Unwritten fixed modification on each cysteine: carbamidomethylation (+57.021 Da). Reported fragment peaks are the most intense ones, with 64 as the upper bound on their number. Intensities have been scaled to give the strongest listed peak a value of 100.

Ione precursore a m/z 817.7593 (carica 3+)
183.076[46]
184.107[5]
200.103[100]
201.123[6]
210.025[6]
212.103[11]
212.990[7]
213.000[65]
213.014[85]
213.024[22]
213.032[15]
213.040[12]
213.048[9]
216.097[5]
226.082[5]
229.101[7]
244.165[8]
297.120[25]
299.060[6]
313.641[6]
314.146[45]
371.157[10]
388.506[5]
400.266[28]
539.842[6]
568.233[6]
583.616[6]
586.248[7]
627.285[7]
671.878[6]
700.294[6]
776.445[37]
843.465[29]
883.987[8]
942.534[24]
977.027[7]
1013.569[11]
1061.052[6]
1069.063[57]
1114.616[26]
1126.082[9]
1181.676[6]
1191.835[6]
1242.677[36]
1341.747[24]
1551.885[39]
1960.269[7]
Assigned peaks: 244.165 -> y2 +PK | 400.266 -> y3 +R | 843.465 -> y7 | 942.534 -> y8 +V | 1013.569 -> y9 +A | 1114.616 -> y10 +T | 1242.677 -> y11 +Q | 1341.747 -> y12 +V | 1551.885 -> y14 +PL | 776.445 -> y14^2 | 883.987 -> y16^2 +SQ | 977.027 -> y18^2 +GE | 1069.063 -> y20^2 +PS | 1126.082 -> y21^2 +N | 200.103 -> b2 +AQ | 314.146 -> b3 +N | 183.076 -> b2-NH3 | 297.120 -> b3-NH3 | 184.107 -> internal NP-CO | 201.123 -> internal VT | 212.103 -> internal NP | 216.097 -> internal SQ | 371.157 -> internal PSGE | 586.248 -> internal PSGESQ
Peptide call: AQNPSGESQPLVQTAVTNIDRPK selected as M+1
Reliability: strong
Next best: -
Modified residues: none
Molecular formula: C103H172N32O37
Calculated mass: 2449.2561 Da
Intensity explained: 66%
Cleavages seen: 13 of 22
Neutral mass: 2450.256 Da (M+1 peak)

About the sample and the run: Derived from Homo sapiens. Sample details: strain: primary adipose-derived stem cells; medium: StemPro E8 serum- and albumin-free medium; time: 24 h preconditioning; method: nanoUPLC C18 reversed phase, Q Exactive Plus, positive mode, label-free. Fragmentation | HCD.